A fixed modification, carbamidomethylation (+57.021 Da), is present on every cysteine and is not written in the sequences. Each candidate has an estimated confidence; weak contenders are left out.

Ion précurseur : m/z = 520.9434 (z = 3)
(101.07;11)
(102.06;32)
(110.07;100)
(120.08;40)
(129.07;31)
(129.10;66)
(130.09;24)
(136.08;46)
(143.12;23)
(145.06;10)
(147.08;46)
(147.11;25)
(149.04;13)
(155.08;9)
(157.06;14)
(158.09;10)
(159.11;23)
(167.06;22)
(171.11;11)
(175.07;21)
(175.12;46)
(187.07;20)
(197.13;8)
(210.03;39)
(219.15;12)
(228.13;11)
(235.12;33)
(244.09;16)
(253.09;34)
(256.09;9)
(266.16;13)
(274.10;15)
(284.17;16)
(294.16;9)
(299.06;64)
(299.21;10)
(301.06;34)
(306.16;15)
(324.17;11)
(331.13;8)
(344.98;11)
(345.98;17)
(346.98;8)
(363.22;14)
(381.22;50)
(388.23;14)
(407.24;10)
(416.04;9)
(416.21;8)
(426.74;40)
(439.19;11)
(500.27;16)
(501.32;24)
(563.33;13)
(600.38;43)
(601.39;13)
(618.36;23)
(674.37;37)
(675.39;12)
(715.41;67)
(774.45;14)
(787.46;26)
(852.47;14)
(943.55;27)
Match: SSSGEGIGVIGVHPHK, probability 90%
Protein match: Cilia- and flagella-associated protein 44 (CFAP44, Q96MT7)
Position in protein: 180-195
Measured neutral mass: 1559.808 Da
Stretches of unproven order: S3-I7, G8-V9, G11-H13
Ions assigned: 110.07 immonium H, 129.10 y1-H2O, 381.22 y3, 147.08 a2, 674.37 y6, 102.06 immonium E, 943.55 y9, 787.46 y7, 147.11 y1, 130.09 y1-NH3, 175.07 b2, 284.17 y2, 500.27 y4-H2O, 244.09 b3-H2O, 274.10 int SGE, 363.22 y3-H2O, 157.06 b2-H2O, 266.16 y2-H2O, 228.13 int GIG, 407.24 int IGVH, 294.16 int GVH, 256.09 int SGE-H2O, 331.13 int SGEG

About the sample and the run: Source organism: Homo sapiens. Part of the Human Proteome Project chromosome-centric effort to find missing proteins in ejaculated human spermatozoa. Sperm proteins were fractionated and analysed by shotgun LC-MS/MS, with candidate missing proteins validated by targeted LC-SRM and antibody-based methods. Sample details: material: ejaculated spermatozoa. The proteins were cleaved with trypsin. Precursor fragmentation: HCD.